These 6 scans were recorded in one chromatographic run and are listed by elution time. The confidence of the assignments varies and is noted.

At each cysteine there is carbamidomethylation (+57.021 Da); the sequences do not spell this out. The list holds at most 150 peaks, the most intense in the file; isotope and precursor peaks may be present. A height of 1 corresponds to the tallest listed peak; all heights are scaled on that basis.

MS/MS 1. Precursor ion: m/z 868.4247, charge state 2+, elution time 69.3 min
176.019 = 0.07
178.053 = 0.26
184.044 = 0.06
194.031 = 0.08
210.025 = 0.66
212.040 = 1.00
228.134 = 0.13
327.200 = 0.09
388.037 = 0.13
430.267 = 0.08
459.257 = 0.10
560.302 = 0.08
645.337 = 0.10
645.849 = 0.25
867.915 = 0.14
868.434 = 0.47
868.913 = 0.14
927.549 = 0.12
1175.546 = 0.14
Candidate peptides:
- GSATEDMRLVDTPNTK with an M+1 precursor (prob. 0.60)
Annotated peaks: 459.26 -> y4; 560.30 -> y5; 645.34 -> y11(2+); 1175.55 -> b11; 867.92 -> precursor(2+)

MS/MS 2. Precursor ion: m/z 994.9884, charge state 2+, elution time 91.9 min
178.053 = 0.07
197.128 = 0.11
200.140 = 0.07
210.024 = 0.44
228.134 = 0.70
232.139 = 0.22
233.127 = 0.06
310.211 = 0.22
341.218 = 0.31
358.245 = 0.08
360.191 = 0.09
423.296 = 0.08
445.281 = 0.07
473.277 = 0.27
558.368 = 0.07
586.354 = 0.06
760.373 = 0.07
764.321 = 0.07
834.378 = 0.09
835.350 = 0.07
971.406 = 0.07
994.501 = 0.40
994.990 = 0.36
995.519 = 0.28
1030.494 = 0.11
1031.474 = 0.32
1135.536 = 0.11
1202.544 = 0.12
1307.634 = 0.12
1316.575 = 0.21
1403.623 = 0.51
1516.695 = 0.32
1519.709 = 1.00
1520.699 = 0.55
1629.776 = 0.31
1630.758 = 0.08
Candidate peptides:
- YPVLLSNGNPVASGSEGN[+0.9840]GR (prob. 0.85)
Annotated peaks: 232.14 -> y2; 764.32 -> y8; 835.35 -> y9; 1031.47 -> y11; 1202.54 -> y13; 1316.58 -> y14; 1403.62 -> y15; 1516.70 -> y16; 1629.78 -> y17; 360.19 -> b3; 473.28 -> b4; 586.35 -> b5; 233.13 -> a2; 445.28 -> a4; 558.37 -> a5; 994.99 -> precursor(2+); 197.13 -> internal-PV; 310.21 -> internal-PVL; 423.30 -> internal-PVLL

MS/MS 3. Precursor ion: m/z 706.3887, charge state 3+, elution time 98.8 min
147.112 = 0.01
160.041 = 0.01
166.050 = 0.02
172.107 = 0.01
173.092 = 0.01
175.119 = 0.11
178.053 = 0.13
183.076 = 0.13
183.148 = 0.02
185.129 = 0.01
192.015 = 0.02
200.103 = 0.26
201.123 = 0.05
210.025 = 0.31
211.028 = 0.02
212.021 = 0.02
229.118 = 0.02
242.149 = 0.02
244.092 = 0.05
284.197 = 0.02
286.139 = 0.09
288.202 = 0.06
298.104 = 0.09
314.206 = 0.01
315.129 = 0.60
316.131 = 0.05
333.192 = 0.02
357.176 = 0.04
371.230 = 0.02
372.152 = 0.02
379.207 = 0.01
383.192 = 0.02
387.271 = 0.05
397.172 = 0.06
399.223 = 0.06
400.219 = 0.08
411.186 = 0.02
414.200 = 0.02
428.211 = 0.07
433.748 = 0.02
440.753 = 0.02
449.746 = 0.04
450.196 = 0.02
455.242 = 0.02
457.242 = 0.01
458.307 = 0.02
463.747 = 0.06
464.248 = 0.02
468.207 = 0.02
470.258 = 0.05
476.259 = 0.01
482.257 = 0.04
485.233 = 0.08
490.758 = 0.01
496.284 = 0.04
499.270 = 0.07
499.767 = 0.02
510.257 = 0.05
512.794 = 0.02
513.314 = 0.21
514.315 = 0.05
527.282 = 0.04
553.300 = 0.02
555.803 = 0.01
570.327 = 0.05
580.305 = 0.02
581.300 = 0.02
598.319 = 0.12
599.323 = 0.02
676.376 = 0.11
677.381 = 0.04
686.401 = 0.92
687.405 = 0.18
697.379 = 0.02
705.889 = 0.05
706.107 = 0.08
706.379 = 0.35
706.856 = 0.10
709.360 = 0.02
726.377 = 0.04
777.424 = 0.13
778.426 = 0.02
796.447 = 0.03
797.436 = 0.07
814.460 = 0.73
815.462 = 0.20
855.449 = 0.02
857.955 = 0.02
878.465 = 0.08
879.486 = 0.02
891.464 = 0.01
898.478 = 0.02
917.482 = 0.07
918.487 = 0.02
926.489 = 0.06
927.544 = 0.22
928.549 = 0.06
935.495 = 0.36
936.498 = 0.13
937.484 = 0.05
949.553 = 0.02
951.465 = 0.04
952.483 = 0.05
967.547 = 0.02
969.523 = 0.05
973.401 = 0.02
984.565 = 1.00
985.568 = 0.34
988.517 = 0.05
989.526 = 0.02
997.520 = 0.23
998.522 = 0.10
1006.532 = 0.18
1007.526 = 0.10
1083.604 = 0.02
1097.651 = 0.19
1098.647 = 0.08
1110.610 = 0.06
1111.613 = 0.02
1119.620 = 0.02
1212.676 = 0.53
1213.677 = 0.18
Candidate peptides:
- VNRMPLGSAALAGTTYPIQR with an M+1 precursor (prob. 0.90)
Annotated peaks: 175.12 -> y1; 513.31 -> y4; 676.38 -> y5; 777.42 -> y6; 878.47 -> y7; 935.50 -> y8; 1006.53 -> y9; 1119.62 -> y10; 598.32 -> b5; 855.45 -> b8; 926.49 -> b9; 463.75 -> b9(2+); 997.52 -> b10; 499.27 -> b10(2+); 1110.61 -> b11; 555.80 -> b11(2+); 496.28 -> y4-17; 917.48 -> y8-18; 988.52 -> y9-18; 580.31 -> b5-18; 490.76 -> b10-17(2+); 898.48 -> b18-18(2+); 969.52 -> a10; 242.15 -> internal-LAG; 464.25 -> b9(2+) M+1; 514.32 -> y4 M+1; 599.32 -> b5 M+1; 677.38 -> y5 M+1; 778.43 -> y6 M+1; 918.49 -> y8-18 M+1; 936.50 -> y8 M+1; 989.53 -> y9-18 M+1; 998.52 -> b10 M+1; 1111.61 -> b11 M+1

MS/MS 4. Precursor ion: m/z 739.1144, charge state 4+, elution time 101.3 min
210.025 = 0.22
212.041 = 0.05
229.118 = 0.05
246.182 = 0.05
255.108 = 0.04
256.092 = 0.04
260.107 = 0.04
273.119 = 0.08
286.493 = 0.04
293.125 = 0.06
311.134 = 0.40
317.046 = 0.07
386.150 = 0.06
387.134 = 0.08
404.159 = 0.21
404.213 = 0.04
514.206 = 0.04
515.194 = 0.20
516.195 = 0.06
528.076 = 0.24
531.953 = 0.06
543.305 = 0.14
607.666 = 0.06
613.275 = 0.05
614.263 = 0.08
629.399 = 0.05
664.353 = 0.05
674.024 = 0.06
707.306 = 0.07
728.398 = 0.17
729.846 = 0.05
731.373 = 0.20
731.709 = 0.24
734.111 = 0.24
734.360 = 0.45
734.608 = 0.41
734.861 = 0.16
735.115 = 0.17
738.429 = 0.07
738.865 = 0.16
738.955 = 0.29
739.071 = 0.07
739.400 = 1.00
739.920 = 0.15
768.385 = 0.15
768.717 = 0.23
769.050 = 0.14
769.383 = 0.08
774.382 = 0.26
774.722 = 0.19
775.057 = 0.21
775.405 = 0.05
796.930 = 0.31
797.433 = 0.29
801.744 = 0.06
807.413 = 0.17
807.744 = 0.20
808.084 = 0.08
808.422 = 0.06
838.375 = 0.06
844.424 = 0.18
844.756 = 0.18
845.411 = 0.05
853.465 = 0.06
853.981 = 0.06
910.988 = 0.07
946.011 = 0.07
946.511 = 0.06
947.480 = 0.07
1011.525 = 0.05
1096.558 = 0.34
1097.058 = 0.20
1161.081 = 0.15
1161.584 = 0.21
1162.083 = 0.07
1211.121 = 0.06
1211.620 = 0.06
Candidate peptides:
- QGSMQVEGDEANLHQLENRGELVGNVK with an M+2 precursor (prob. 0.99)
Annotated peaks: 246.18 -> y2; 629.40 -> y6; 543.31 -> y10(2+); 728.40 -> y13(2+); 796.93 -> y14(2+); 853.47 -> y15(2+); 946.01 -> y17(2+); 674.02 -> y18(3+); 1096.56 -> y20(2+); 731.37 -> y20(3+); 1161.08 -> y21(2+); 774.38 -> y21(3+); 807.41 -> y22(3+); 273.12 -> b3; 404.16 -> b4; 255.11 -> b3-18; 256.09 -> b3-17; 386.15 -> b4-18; 387.13 -> b4-17; 514.21 -> b5-18; 515.19 -> b5-17; 613.28 -> b6-18; 614.26 -> b6-17; 734.11 -> precursor-18(4+); 734.36 -> precursor-17(4+); 229.12 -> internal-VE; 260.11 -> internal-MQ; 516.20 -> b5-17 M+1; 731.71 -> y20(3+) M+1; 734.61 -> precursor-17(4+) M+1; 734.86 -> precursor-17(4+) M+2; 735.12 -> precursor-17(4+) M+3; 774.72 -> y21(3+) M+1; 775.06 -> y21(3+) M+2; 797.43 -> y14(2+) M+1; 807.74 -> y22(3+) M+1; 808.08 -> y22(3+) M+2; 808.42 -> y22(3+) M+3; 946.51 -> y17(2+) M+1; 1097.06 -> y20(2+) M+1; 1161.58 -> y21(2+) M+1; 1162.08 -> y21(2+) M+2

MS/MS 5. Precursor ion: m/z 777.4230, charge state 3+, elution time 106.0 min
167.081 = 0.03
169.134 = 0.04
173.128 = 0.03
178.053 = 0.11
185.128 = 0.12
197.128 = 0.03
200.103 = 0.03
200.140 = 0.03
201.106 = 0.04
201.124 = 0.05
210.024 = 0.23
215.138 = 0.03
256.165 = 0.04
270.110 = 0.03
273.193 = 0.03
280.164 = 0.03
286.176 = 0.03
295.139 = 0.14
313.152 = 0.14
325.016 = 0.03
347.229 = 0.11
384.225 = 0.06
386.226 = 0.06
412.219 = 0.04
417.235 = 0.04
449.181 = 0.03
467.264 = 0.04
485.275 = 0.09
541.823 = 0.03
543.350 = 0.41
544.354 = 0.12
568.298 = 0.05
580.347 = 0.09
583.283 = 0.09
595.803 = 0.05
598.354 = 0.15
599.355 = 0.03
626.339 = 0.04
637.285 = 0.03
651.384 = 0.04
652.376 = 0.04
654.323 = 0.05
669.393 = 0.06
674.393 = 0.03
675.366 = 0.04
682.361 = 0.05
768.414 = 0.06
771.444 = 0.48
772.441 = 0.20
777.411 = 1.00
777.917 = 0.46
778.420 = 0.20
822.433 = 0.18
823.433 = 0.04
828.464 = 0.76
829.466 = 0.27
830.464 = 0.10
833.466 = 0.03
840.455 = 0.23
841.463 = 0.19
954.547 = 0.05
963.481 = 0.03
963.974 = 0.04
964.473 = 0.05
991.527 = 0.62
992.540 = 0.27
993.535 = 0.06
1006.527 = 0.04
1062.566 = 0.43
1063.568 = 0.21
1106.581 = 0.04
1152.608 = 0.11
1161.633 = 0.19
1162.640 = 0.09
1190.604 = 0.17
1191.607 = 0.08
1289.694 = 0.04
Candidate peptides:
- ALAQTLAGNP[+15.9949]SQVAYGPMPVTVK with an M+1 precursor (prob. 0.90)
Annotated peaks: 347.23 -> y3; 543.35 -> y5; 674.39 -> y6; 771.44 -> y7; 386.23 -> y7(2+); 828.46 -> y8; 991.53 -> y9; 1062.57 -> y10; 1161.63 -> y11; 1289.69 -> y12; 185.13 -> b2; 256.17 -> b3; 384.23 -> b4; 485.28 -> b5; 598.35 -> b6; 669.39 -> b7; 840.46 -> b9; 215.14 -> y4-17(2+); 467.26 -> b5-18; 580.35 -> b6-18; 651.38 -> b7-18; 169.13 -> internal-PV-28; 173.13 -> internal-VT-28; 197.13 -> internal-PV; 200.10 -> internal-AQ; 201.12 -> internal-VT; 286.18 -> internal-TLA; 544.35 -> y5 M+1; 599.36 -> b6 M+1; 772.44 -> y7 M+1; 829.47 -> y8 M+1; 830.46 -> y8 M+2; 841.46 -> b9 M+1; 1063.57 -> y10 M+1; 1162.64 -> y11 M+1

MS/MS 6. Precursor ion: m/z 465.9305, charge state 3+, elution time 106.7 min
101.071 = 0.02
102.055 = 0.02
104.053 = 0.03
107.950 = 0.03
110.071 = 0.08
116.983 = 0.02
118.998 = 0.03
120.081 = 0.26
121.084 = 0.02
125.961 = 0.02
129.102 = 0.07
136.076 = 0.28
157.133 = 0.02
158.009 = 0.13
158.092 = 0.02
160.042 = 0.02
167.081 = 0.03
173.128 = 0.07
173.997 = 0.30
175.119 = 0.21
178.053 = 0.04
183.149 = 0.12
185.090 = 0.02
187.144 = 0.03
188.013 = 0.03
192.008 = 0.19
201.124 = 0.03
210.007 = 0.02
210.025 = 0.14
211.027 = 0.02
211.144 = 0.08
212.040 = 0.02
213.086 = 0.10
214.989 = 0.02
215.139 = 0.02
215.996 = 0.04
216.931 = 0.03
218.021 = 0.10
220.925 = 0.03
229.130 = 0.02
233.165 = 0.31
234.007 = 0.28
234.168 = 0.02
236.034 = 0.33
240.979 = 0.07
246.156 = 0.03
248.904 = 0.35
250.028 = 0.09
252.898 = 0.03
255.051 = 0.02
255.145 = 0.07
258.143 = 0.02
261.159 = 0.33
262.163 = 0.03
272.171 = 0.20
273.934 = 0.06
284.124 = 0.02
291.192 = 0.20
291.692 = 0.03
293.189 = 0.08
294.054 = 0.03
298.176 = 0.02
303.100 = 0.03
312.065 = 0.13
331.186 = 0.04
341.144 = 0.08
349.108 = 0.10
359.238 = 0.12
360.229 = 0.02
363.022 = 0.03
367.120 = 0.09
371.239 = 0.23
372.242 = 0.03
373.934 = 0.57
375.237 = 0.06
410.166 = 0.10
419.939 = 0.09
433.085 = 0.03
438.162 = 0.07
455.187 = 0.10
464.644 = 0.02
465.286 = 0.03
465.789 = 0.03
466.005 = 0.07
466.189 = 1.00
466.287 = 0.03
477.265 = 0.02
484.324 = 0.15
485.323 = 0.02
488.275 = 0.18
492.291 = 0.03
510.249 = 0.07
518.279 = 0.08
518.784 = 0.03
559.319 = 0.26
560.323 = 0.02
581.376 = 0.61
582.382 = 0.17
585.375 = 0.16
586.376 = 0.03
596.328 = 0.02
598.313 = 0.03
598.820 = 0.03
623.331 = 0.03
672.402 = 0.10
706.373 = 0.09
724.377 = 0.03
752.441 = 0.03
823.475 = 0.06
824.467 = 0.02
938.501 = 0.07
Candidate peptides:
- LFVPDAGNPLVPR with an M+1 precursor (prob. 0.99)
Annotated peaks: 175.12 -> y1; 272.17 -> y2; 371.24 -> y3; 484.32 -> y4; 581.38 -> y5; 291.19 -> y5(2+); 752.44 -> y7; 823.48 -> y8; 938.50 -> y9; 518.28 -> y10(2+); 261.16 -> b2; 360.23 -> b3; 158.09 -> y1-17; 255.15 -> y2-17; 233.17 -> a2; 284.12 -> internal-PDA; 341.14 -> internal-PDAG; 455.19 -> internal-PDAGN; 120.08 -> imm. F; 121.08 -> imm. F M+1; 234.17 -> a2 M+1; 262.16 -> b2 M+1; 291.69 -> y5(2+) M+1; 372.24 -> y3 M+1; 518.78 -> y10(2+) M+1; 582.38 -> y5 M+1

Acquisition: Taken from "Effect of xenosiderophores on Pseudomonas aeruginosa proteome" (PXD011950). The sample was taken from Pseudomonas aeruginosa PAO1. Conditions of this sample: strain: PAO1; material: cell lysate; medium: iron-starvation medium. Enzymatic digestion was performed using trypsin. Run on Q Exactive.